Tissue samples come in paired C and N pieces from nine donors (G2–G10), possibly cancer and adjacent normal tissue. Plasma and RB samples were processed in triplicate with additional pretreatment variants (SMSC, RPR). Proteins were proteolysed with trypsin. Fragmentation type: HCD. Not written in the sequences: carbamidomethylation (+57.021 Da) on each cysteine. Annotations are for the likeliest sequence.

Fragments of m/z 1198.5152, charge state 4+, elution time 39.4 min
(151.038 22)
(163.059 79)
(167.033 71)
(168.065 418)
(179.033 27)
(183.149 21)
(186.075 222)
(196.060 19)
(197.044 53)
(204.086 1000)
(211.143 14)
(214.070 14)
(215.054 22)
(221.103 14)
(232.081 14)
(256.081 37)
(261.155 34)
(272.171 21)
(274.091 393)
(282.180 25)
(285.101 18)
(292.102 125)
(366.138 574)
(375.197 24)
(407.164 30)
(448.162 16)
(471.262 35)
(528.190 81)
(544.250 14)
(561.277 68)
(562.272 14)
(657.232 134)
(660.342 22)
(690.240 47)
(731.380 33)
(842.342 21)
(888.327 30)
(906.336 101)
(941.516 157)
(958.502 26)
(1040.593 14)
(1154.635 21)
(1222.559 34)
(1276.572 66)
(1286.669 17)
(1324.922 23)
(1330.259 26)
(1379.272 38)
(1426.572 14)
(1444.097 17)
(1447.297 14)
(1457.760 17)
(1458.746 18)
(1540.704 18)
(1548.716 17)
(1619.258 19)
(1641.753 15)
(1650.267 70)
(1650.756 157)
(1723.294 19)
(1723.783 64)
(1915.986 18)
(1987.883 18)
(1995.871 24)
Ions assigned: 261.155 y3 +GGK; 375.197 y4 +N; 561.277 y5 +W; 660.342 y6 +V; 731.380 y7 +A; 941.516 y9 +PI; 471.262 y9^2; 1040.593 y10 +V; 1154.635 y11 +N; 1457.760 y14 +TAM; 285.101 b2 +M(ox)H; 448.162 b3 +Y; 906.336 b7; 1426.572 b11; 544.250 y5-NH3; 221.103 b2-CH4SO; 842.342 b7-CH4SO; 888.327 b7-H2O; 168.065 HexNAc-2H2O; 186.075 HexNAc-H2O; 204.086 HexNAc; 274.091 NeuAc-H2O; 292.102 NeuAc; 366.138 HexHexNAc; 528.190 Hex2HexNAc; 657.232 HexHexNAcNeuAc; 1330.259 Y5^3; 1548.716 Y0^2; 1650.267 Y1^2; 1723.294 Y1+Fuc^2; 183.149 internal-PI-CO; 211.143 internal-PI; 282.180 internal-PIA; 1650.756 Y1^2 13C; 1723.783 Y1+Fuc^2 13C
Sequence: M(ox)HYDQSQPPYYN(HexNAc3Hex4Fuc1NeuAc1)VTAMNVPIAVWNGGK
Confidence: probable, 90%
Modified residues: oxidation on M1 and an N-glycan of composition HexNAc3Hex4Fuc1NeuAc1 on N12
Monoisotopic mass: 4790.0297 Da
Precursor error: +0.4 ppm
Cleavages seen: 13 of 26
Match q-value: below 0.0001